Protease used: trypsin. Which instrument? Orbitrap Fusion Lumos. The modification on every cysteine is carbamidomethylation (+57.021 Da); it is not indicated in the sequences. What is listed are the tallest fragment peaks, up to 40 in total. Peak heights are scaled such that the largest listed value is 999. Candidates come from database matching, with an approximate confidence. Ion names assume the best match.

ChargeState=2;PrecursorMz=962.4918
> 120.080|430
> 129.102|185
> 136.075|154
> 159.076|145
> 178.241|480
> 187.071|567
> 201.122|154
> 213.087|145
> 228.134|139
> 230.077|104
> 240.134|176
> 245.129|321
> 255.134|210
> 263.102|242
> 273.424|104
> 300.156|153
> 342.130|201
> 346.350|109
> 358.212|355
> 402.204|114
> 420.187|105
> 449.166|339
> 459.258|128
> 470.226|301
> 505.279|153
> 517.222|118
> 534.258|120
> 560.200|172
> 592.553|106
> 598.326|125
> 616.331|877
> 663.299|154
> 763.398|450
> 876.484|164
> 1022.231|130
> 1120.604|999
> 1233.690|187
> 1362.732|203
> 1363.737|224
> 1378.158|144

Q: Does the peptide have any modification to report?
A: No modifications to list.

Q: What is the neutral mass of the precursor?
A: Computed: 1922.969 Da. Method: (m/z − 1.00728) × 2.

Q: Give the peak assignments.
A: 616.331 [y5]; 763.398 [y6]; 876.484 [y7]; 1120.604 [y9]; 1233.690 [y10]; 1362.732 [y11]; 187.071 [b2]; 449.166 [b4]; 129.102 [y1-H2O]; 159.076 [a2]; 213.087 [int(PD)]; 245.129 [int(PF)]; 263.102 [int(FD)]; 342.130 [int(PDE)]; 358.212 [int(LPF)]; 470.226 [int(PDEK)]; 505.279 [int(PFIF)]; 120.080 [Imm-F]; 1363.737 [y11 13C]

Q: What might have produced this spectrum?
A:
1. GEFDIELPFIFPDEKK | 0.99

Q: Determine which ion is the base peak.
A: m/z 1120.604 is y9: the last 9 residues (PFIFPDEKK), charge 1+.

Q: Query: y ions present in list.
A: y5, y6, y7, y9, y10 and y11.